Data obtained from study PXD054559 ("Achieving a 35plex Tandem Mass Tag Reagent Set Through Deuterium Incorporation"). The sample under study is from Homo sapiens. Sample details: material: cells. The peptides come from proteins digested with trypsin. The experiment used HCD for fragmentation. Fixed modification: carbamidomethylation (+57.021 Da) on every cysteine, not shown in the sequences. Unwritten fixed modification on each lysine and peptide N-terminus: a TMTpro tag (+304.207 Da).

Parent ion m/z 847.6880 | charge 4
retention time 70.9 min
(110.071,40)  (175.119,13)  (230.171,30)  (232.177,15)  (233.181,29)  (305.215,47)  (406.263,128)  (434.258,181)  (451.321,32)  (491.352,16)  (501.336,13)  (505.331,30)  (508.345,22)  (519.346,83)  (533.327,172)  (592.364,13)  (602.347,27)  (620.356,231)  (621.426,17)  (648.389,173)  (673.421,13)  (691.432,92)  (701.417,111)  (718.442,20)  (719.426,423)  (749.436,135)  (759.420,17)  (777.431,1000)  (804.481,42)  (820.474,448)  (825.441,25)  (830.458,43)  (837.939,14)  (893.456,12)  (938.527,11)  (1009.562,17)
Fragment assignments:
imm H 110.071
y1 175.119
tag ion 305.215
b5 825.441
b6 938.527
b7 1009.562
Ranked matches:
1. FTGTNIAPDEHVQPQLMFDYDGKR, 60%